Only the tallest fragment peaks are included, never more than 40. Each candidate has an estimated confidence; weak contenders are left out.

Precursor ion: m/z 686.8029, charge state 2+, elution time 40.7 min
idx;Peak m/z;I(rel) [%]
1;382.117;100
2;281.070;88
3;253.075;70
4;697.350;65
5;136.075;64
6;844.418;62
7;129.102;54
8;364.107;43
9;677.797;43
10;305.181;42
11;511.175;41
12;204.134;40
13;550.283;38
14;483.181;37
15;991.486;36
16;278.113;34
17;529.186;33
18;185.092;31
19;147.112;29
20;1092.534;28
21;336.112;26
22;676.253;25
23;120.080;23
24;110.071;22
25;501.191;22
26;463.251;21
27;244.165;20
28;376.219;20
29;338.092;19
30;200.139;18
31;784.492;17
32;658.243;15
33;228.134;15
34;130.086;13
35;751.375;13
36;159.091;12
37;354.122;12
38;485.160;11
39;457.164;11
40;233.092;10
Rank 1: C(+39.99)HTFFFSSATGK
How sure: 75%
Neutral mass: 1371.591 Da
Explained peaks: 382.12 = b3 | 281.07 = b2 | 253.08 = a2 | 697.35 = y7 | 844.42 = y8 | 129.10 = y1-H2O | 364.11 = b3-H2O | 677.80 = parent-H2O^2 | 305.18 = y3 | 511.18 = b4-H2O | 204.13 = y2 | 550.28 = y6 | 991.49 = y9 | 529.19 = b4 | 147.11 = y1 | 1092.53 = y10 | 676.25 = b5 | 120.08 = F immonium | 110.07 = H immonium | 501.19 = a4 | 463.25 = y5 | 376.22 = y4 | 658.24 = b5-H2O | 130.09 = y1-NH3 | 354.12 = a3

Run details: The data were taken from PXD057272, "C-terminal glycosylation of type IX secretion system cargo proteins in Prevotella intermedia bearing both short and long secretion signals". Sample source (organism): Prevotella intermedia ATCC 25611 = DSM 20706. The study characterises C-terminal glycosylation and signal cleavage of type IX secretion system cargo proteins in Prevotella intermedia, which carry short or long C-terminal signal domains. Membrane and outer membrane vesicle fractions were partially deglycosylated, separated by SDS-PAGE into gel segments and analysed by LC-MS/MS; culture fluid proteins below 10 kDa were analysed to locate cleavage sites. Digestion protease: trypsin. Data acquired on Orbitrap Fusion Lumos.